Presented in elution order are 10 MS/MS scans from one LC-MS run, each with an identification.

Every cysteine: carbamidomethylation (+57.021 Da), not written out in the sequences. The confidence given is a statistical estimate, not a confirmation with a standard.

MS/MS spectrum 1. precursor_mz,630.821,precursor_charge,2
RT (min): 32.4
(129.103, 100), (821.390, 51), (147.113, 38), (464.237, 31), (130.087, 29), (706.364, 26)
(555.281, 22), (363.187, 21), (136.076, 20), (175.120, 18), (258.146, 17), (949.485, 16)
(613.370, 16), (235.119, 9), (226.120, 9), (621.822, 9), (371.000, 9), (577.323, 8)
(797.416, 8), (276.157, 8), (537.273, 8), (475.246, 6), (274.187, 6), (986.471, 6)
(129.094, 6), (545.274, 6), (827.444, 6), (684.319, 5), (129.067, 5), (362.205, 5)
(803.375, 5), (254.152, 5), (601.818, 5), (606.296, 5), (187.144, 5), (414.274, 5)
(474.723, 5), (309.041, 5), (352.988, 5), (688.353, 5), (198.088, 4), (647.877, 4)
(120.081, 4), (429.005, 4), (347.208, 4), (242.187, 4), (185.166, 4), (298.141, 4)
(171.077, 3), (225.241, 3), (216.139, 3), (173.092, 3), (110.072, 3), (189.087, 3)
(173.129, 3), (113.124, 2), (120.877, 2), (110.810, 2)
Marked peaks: 147.113 is y1 +K, 276.157 is y2 +E, 363.187 is y3 +S, 464.237 is y4 +T, 577.323 is y5 +I, 706.364 is y6 +E, 821.390 is y7 +D, 949.485 is y8 +K, 475.246 is y8^2, 555.281 is b5, 684.319 is b6 +E, 797.416 is b7 +I, 129.103 is y1-18, 130.087 is y1-17, 258.146 is y2-18, 688.353 is y6-18, 803.375 is y7-18, 537.273 is b5-18, 171.077 is a2, 621.822 is prec-18^2, 189.087 is int TS, 242.187 is int LK
Leading candidate: [Gln->pyro-Glu]-QSLKDEITSEK (near certain)
Calculated monoisotopic mass: 1259.6245 Da
Intensity explained: 67%
Organism: Homo sapiens
Residues the ladder does not order: Q1-L3

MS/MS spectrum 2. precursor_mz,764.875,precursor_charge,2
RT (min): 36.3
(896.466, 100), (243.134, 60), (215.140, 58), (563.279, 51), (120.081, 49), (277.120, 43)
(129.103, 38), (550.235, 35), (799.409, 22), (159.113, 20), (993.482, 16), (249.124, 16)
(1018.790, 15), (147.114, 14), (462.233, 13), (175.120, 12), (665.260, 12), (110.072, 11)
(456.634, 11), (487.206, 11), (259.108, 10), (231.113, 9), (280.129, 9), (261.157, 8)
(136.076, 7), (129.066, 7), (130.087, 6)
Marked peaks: 147.114 is y1 +K, 261.157 is y2 +N, 462.233 is y4 +SN, 563.279 is y5 +T, 799.409 is y7 +HV, 896.466 is y8 +P, 243.134 is b2 +LE, 129.103 is y1-18, 130.087 is y1-17, 993.482 is y9-17, 215.140 is a2, 249.124 is int EF-28, 259.108 is int EF-18, 277.120 is int EF, 110.072 is immonium H, 120.081 is immonium F
Leading candidate: LEFENPHVTSNNK (near certain)
Calculated monoisotopic mass: 1527.7318 Da
Intensity explained: 78%
Organism: Homo sapiens
Residues the ladder does not order: L1-E2, F3-N5, H7-V8, S10-N11

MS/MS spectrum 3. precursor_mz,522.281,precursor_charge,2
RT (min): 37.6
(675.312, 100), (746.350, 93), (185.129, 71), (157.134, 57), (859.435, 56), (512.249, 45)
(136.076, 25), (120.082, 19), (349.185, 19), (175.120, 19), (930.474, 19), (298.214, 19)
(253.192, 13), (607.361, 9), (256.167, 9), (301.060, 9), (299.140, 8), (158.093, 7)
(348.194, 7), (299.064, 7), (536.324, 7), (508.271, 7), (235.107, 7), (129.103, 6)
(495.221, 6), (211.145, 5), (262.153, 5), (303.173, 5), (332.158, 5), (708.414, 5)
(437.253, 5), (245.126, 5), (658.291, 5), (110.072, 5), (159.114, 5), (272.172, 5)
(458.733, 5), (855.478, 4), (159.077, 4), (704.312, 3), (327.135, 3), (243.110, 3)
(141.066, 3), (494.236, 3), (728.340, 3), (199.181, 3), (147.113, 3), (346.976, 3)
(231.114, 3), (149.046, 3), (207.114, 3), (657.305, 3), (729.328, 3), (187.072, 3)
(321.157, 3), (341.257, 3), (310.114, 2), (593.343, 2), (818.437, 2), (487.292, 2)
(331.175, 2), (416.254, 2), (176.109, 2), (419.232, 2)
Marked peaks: 175.120 is y1 +R, 262.153 is y2 +S, 349.185 is y3 +S, 512.249 is y4 +Y, 675.312 is y5 +Y, 746.350 is y6 +A, 859.435 is y7 +L, 930.474 is y8 +A, 185.129 is b2 +LA, 298.214 is b3 +L, 158.093 is y1-17, 245.126 is y2-17, 331.175 is y3-18, 332.158 is y3-17, 494.236 is y4-18, 495.221 is y4-17, 657.305 is y5-18, 658.291 is y5-17, 728.340 is y6-18, 729.328 is y6-17, 157.134 is a2, 207.114 is int AY-28, 235.107 is int AY, 256.167 is int ALA, 299.140 is int YY-28, 327.135 is int YY, 348.194 is int LAY, 419.232 is int ALAY, 136.076 is immonium Y
Leading candidate: LALAYYSSR (near certain)
Calculated monoisotopic mass: 1042.5447 Da
Intensity explained: 78%
Residues the ladder does not order: none
Probably mixed in: GEFTAVVYR, 2+, precursor 521.27. Ions: 187.072 is b2, 437.253 is y3, 536.324 is y4, 607.361 is y5, 855.478 is y7

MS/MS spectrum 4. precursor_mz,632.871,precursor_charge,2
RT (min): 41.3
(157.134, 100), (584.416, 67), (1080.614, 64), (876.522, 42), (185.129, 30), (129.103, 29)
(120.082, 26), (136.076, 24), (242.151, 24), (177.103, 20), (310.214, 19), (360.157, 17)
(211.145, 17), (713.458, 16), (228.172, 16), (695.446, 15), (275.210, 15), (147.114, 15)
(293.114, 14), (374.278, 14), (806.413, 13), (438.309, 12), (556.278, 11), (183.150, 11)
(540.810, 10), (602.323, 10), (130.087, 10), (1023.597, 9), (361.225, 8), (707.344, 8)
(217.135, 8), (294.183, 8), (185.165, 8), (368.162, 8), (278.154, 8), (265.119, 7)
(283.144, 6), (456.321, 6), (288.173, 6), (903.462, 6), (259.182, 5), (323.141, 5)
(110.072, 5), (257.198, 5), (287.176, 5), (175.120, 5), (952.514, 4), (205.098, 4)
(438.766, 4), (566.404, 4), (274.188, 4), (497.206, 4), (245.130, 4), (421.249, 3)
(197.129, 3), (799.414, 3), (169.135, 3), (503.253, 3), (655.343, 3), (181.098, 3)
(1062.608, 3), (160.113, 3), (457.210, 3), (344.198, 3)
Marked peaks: 147.114 is y1 +K, 275.210 is y2 +K, 374.278 is y3 +V, 584.416 is y5 +PI, 713.458 is y6 +E, 876.522 is y7 +Y, 438.766 is y7^2, 1023.597 is y8 +F, 1080.614 is y9 +G, 540.810 is y9^2, 185.129 is b2 +AI, 242.151 is b3 +G, 129.103 is y1-18, 130.087 is y1-17, 257.198 is y2-18, 695.446 is y6-18, 1062.608 is y9-18, 157.134 is a2, 177.103 is int GF-28, 183.150 is int PI-28, 205.098 is int GF, 211.145 is int PI, 228.172 is int VK, 265.119 is int YE-28, 293.114 is int YE, 310.214 is int PIV, 368.162 is int GFY, 438.309 is int PIVK, 497.206 is int GFYE, 503.253 is int YEPI, 120.082 is immonium F, 136.076 is immonium Y
Leading candidate: AIGFYEPIVKK (near certain)
Calculated monoisotopic mass: 1263.7227 Da
Intensity explained: 77%
Residues the ladder does not order: A1-I2, P7-I8

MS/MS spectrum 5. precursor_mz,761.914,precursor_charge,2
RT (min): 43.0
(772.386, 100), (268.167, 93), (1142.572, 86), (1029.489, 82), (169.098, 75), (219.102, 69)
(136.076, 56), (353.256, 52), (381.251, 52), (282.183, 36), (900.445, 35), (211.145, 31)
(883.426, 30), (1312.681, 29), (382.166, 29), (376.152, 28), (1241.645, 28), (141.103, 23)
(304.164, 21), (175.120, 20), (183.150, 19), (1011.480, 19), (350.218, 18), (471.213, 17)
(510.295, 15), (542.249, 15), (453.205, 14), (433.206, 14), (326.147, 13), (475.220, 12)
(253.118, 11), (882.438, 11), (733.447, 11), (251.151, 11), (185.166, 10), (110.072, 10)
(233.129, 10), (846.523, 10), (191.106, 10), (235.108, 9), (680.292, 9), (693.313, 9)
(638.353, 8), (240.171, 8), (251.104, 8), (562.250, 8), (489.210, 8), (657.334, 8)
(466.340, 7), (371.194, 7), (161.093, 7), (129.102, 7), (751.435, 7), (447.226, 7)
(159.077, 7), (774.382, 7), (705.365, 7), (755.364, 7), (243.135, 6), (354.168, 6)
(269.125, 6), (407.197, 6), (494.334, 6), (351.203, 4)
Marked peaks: 175.120 is y1 +R, 304.164 is y2 +E, 433.206 is y3 +E, 562.250 is y4 +E, 772.386 is y6 +PL, 900.445 is y7 +Q, 1029.489 is y8 +E, 1142.572 is y9 +I, 1241.645 is y10 +V, 1312.681 is y11 +A, 705.365 is y12^2 +P, 211.145 is b2 +IP, 282.183 is b3 +A, 381.251 is b4 +V, 494.334 is b5 +I, 751.435 is b7 +EQ, 755.364 is y6-17, 882.438 is y7-18, 883.426 is y7-17, 1011.480 is y8-18, 183.150 is a2, 353.256 is a4, 466.340 is a5, 141.103 is int PA-28, 169.098 is int PA, 243.135 is int IE, 268.167 is int PAV, 371.194 is int IEQ, 510.295 is int PAVIE, 638.353 is int PAVIEQ
Leading candidate: IPAVIEQPLEEER (near certain)
Calculated monoisotopic mass: 1521.8039 Da
Intensity explained: 67%
Residues the ladder does not order: P8-L9

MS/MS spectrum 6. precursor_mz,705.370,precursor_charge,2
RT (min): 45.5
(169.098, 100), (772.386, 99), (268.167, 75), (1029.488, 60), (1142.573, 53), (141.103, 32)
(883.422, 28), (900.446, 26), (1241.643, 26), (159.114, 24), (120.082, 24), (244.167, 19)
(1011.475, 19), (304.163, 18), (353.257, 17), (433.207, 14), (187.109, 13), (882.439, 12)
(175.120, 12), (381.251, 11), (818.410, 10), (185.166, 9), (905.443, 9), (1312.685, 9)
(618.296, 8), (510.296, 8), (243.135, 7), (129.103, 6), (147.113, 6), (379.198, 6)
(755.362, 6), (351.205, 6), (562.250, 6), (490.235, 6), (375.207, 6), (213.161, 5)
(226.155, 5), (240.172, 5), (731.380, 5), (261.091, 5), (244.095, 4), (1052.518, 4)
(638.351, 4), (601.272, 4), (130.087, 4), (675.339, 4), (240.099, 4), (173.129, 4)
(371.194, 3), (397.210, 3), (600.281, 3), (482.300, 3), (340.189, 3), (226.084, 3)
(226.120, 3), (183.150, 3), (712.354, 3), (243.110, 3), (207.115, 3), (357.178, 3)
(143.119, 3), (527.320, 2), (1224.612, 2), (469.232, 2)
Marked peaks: 175.120 is y1 +R, 304.163 is y2 +E, 433.207 is y3 +E, 562.250 is y4 +E, 675.339 is y5 +L, 772.386 is y6 +P, 900.446 is y7 +Q, 1029.488 is y8 +E, 1142.573 is y9 +I, 1241.643 is y10 +V, 1312.685 is y11 +A, 169.098 is b2 +PA, 268.167 is b3 +V, 381.251 is b4 +I, 510.296 is b5 +E, 638.351 is b6 +Q, 755.362 is y6-17, 882.439 is y7-18, 883.422 is y7-17, 1011.475 is y8-18, 1224.612 is y10-17, 141.103 is a2, 240.172 is a3, 353.257 is a4, 482.300 is a5, 185.166 is int VI-28, 213.161 is int VI, 226.120 is int QP, 243.135 is int IE, 340.189 is int PLE, 371.194 is int IEQ, 469.232 is int PLEE
Leading candidate: PAVIEQPLEEER (near certain)
Calculated monoisotopic mass: 1408.7198 Da
Intensity explained: 76%
Residues the ladder does not order: none

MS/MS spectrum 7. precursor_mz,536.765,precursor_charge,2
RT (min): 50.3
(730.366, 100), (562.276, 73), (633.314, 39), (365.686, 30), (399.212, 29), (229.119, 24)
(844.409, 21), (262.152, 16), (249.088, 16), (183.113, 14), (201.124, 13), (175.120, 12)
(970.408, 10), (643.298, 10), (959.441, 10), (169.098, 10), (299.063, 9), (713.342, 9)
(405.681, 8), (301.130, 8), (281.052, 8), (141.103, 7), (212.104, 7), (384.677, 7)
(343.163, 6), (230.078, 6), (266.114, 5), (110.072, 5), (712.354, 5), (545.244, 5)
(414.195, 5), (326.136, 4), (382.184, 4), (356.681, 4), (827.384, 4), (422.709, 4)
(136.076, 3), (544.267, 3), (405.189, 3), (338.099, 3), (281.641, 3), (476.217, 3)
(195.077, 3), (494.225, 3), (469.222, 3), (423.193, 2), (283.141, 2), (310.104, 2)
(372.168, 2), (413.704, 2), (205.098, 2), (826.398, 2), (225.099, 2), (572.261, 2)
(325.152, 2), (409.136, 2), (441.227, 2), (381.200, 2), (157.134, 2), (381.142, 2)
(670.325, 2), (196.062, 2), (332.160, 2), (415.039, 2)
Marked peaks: 175.120 is y1 +R, 262.152 is y2 +S, 399.212 is y3 +H, 562.276 is y4 +Y, 281.641 is y4^2, 633.314 is y5 +A, 730.366 is y6 +P, 365.686 is y6^2, 844.409 is y7 +N, 422.709 is y7^2, 959.441 is y8 +D, 229.119 is b2 +LD, 343.163 is b3 +N, 381.200 is y3-18, 382.184 is y3-17, 544.267 is y4-18, 545.244 is y4-17, 712.354 is y6-18, 713.342 is y6-17, 356.681 is y6-18^2, 826.398 is y7-18, 827.384 is y7-17, 413.704 is y7-18^2, 414.195 is y7-17^2, 325.152 is b3-18, 326.136 is b3-17, 423.193 is b4-17, 494.225 is b5-17, 201.124 is a2, 141.103 is int PA-28, 169.098 is int PA, 212.104 is int NP, 225.099 is int HS, 230.078 is int DN, 283.141 is int NPA, 301.130 is int YH, 332.160 is int PAY, 372.168 is int AYH, 469.222 is int PAYH, 110.072 is immonium H, 136.076 is immonium Y
Leading candidate: LDNPAYHSR (near certain)
Calculated monoisotopic mass: 1071.5098 Da
Intensity explained: 80%
Residues the ladder does not order: none

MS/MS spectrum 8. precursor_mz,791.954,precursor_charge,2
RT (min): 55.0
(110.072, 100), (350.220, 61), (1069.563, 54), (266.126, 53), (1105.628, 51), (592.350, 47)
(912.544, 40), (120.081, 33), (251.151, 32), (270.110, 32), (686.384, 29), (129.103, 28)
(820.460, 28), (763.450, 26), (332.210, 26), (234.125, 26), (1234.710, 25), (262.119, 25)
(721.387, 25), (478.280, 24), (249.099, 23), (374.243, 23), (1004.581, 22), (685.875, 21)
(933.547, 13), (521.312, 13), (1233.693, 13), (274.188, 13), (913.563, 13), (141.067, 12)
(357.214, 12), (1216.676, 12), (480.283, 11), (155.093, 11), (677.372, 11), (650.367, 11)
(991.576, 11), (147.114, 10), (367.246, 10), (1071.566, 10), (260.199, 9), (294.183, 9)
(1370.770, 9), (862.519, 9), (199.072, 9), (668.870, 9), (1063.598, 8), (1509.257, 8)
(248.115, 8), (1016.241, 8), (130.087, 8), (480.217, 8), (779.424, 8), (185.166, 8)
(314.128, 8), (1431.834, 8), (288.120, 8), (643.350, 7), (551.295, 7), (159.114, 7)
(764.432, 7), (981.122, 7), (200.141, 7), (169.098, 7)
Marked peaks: 147.114 is y1 +K, 260.199 is y2 +L, 374.243 is y3 +N, 521.312 is y4 +F, 592.350 is y5 +A, 721.387 is y6 +E, 820.460 is y7 +V, 933.547 is y8 +L, 1004.581 is y9 +A, 1105.628 is y10 +T, 1233.693 is y11 +Q, 685.875 is y12^2 +H, 350.220 is b3 +VLH, 478.280 is b4 +Q, 650.367 is b6 +TA, 763.450 is b7 +L, 862.519 is b8 +V, 129.103 is y1-18, 130.087 is y1-17, 357.214 is y3-17, 1216.676 is y11-17, 677.372 is y12-17^2, 332.210 is b3-18, 185.166 is a2, 234.125 is int FN-28, 251.151 is int LH, 262.119 is int FN, 266.126 is int HQ, 110.072 is immonium H, 120.081 is immonium F
Leading candidate: VLHQTALVEAFNLK (near certain)
Calculated monoisotopic mass: 1581.8879 Da
Intensity explained: 63%
Residues the ladder does not order: V1-L2

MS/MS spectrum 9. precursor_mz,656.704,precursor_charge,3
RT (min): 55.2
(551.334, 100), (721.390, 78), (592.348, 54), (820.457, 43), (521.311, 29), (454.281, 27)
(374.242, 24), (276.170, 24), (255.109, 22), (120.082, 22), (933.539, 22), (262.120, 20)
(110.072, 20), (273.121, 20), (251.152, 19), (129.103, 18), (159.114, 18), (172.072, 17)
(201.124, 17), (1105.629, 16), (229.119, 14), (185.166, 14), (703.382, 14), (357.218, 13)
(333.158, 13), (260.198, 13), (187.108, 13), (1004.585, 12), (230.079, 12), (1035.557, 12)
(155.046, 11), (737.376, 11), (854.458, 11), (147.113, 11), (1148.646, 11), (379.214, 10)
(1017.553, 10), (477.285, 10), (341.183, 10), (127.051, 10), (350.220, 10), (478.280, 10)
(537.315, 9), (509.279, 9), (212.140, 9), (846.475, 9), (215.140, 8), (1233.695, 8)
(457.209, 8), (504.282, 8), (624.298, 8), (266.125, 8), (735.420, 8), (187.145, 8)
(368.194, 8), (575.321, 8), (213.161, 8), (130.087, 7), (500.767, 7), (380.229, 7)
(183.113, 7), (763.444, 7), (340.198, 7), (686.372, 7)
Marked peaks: 147.113 is y1 +K, 260.198 is y2 +L, 374.242 is y3 +N, 521.311 is y4 +F, 592.348 is y5 +A, 721.390 is y6 +E, 820.457 is y7 +V, 933.539 is y8 +L, 1004.585 is y9 +A, 1105.629 is y10 +T, 1233.695 is y11 +Q, 172.072 is b2 +GN, 273.121 is b3 +T, 735.420 is b7, 1035.557 is b10 +QTA, 1148.646 is b11 +L, 129.103 is y1-18, 130.087 is y1-17, 357.218 is y3-17, 504.282 is y4-17, 575.321 is y5-17, 703.382 is y6-18, 155.046 is b2-17, 255.109 is b3-18, 368.194 is b4-18, 1017.553 is b10-18, 509.279 is b10-18^2, 185.166 is int LV-28, 187.145 is int TL-28, 201.124 is int VE-28, 213.161 is int LV, 215.140 is int TL, 229.119 is int VE, 251.152 is int LH, 262.120 is int FN, 266.125 is int HQ, 333.158 is int AFN, 350.220 is int VLH, 478.280 is int VLHQ, 110.072 is immonium H, 120.082 is immonium F
Leading candidate: GNTLVLHQTALVEAFNLK (near certain)
Calculated monoisotopic mass: 1967.0840 Da
Intensity explained: 67%
Residues the ladder does not order: G1-N2, L4-H7

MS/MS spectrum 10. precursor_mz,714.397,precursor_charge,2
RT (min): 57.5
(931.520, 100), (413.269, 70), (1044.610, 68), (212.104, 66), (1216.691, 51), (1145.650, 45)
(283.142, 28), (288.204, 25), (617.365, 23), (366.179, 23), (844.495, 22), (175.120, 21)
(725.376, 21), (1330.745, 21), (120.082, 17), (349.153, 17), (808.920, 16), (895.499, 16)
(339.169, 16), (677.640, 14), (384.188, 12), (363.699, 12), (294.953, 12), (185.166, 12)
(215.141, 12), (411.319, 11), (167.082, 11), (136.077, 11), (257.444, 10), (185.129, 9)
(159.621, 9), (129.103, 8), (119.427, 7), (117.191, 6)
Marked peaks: 175.120 is y1 +R, 288.204 is y2 +L, 617.365 is y5 +LSE, 844.495 is y7 +NI, 931.520 is y8 +S, 1044.610 is y9 +I, 1145.650 is y10 +T, 1216.691 is y11 +A, 1330.745 is y12 +N, 212.104 is b2 +PN, 283.142 is b3 +A, 384.188 is b4 +T, 366.179 is b4-18, 215.141 is int TI
Leading candidate: PNATISNILSELR (near certain)
Calculated monoisotopic mass: 1426.7780 Da
Intensity explained: 63%
Organism: Homo sapiens
Residues the ladder does not order: N7-I8, L9-E11

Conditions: The sample was obtained from Homo sapiens. The spectra were recorded with HCD fragmentation.